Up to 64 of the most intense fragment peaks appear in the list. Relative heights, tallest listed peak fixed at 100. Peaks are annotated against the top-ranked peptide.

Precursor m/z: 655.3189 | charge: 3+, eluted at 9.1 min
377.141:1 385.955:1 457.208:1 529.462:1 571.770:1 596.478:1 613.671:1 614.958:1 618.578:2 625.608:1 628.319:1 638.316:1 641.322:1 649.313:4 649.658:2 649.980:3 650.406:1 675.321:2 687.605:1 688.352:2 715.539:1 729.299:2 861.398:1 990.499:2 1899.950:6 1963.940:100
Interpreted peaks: 1963.94 [prec], 649.31 [prec-H2O(3+)], 571.77 [b10-H2O(2+)], 861.40 [y15(2+)]
Best hit: EIVKM(ox)DQDGKTDGIQDR
Estimated confidence: tentative, 60%
Competing matches: -
Observed mass: 1962.935 Da

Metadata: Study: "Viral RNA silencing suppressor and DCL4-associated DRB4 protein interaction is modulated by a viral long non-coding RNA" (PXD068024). The specimen is from Nicotiana benthamiana. Agroinfiltrated leaves; biotin 200 µM for 6 h; RIPA lysis, desalting, streptavidin bead enrichment, on-bead trypsin digestion; nanoElute 2 with timsTOF Pro 2, DDA. Anti-Flag immunoprecipitation runs on Q Exactive Plus. Sample details: material: leaf; treatment: TurboID-EYFP-p14 (bait); extract: streptavidin enrichment of biotinylated proteins; dose: 200 µM biotin; time: 40 h post-infiltration plus 6 h biotin; method: timsTOF Pro 2, DDA. The protease used was trypsin.